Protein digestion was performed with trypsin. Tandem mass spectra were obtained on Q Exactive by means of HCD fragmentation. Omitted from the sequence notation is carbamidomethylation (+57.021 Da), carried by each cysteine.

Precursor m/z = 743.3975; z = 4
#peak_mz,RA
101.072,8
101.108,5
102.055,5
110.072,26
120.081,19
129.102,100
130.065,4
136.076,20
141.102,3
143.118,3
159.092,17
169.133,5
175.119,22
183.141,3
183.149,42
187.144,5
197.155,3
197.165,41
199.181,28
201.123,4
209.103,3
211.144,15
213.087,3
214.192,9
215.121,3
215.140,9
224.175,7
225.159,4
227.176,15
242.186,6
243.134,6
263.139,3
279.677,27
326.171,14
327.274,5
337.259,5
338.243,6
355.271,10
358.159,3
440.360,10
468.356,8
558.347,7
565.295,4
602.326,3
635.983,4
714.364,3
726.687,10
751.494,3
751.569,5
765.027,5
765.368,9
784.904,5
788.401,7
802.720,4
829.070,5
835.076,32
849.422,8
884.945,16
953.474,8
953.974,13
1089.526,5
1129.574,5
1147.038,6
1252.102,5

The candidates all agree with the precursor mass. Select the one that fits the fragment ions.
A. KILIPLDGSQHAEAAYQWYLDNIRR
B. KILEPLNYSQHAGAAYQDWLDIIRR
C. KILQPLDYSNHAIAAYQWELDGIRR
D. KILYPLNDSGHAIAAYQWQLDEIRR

KILIPLDGSQHAEAAYQWYLDNIRR, option A. b and y ions matched: 18 for A, 3 for B, 3 for C and 3 for D.

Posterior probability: 99%
Peak labels: {"int. IP-CO": 183.149, "y21³⁺": 835.076, "int. IL-CO": 199.181, "y4²⁺": 279.677, "immonium H": 110.072, "y1": 175.119, "immonium Y": 136.076, "immonium W": 159.092, "y14²⁺": 884.945, "int. IL": 227.176, "int. IP": 211.144, "int. PLD": 326.171, "y15²⁺+i": 953.974, "a4": 440.360, "y18³⁺": 726.687, "b3": 355.271, "y19³⁺+i": 765.368, "a2": 214.192, "b4": 468.356, "y15²⁺": 953.474, "immonium Q": 101.072, "y13²⁺": 849.422, "b2-H2O": 224.175, "y4": 558.347, "b3-NH3": 338.243, "b2": 242.186, "y19²⁺": 1147.038, "y21²⁺": 1252.102, "a1": 101.108, "y18²⁺": 1089.526, "y19³⁺": 765.027, "b3-H2O": 337.259, "a3": 327.274, "y12²⁺": 784.904, "b3-H2O²⁺": 169.133, "immonium E": 102.055, "b2-NH3": 225.159, "y20³⁺": 802.720, "y15³⁺": 635.983, "int. HA": 209.103}